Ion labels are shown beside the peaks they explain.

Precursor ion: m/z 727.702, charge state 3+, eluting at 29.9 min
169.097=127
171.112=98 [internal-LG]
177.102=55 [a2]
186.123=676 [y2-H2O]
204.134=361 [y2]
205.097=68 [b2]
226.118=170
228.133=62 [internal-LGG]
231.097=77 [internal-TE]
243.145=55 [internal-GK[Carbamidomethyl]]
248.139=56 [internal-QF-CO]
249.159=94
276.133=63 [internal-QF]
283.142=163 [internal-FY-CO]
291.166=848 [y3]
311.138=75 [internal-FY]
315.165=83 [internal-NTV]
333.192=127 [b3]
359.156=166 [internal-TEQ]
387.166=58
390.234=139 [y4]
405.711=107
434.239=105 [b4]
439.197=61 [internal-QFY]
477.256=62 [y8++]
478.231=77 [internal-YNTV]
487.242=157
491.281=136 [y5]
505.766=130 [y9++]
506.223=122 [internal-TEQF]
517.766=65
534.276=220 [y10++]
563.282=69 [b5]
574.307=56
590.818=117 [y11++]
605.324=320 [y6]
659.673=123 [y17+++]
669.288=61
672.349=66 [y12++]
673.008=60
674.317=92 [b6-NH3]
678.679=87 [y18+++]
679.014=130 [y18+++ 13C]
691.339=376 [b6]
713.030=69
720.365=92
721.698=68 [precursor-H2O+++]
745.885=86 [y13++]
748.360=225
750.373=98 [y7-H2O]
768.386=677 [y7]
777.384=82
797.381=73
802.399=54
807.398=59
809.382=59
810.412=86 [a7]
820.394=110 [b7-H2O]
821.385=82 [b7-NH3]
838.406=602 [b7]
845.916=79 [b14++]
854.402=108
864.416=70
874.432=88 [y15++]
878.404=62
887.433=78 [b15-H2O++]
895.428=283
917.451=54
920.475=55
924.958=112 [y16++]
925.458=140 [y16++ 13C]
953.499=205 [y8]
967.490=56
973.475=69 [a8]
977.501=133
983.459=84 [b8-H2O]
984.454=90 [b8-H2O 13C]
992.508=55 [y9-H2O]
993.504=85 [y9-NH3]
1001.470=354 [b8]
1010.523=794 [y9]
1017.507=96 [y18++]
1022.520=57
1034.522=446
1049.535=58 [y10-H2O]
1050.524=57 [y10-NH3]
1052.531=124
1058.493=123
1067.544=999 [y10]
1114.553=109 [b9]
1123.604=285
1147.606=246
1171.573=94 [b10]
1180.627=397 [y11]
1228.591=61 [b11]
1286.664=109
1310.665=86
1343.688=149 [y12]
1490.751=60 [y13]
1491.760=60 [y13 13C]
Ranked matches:
* FGKTEQFYLGGK[Carbamidomethyl]YNTVSGK (90%)
Theoretical neutral mass: 2180.0902 Da
Cleavages seen: 17 of 18
Protein: Porin (Fjoh_1779, A5FJ03)
Protein positions: 394-412
Protein's organism: Flavobacterium johnsoniae

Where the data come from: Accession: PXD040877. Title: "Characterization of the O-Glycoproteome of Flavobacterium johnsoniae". The analysed material came from Flavobacterium johnsoniae UW101. The sample: strain: UW101; extract: SDS-PAGE gel bands, trypsin digest. enzyme=trypsin. Instrument used: Orbitrap Fusion Lumos.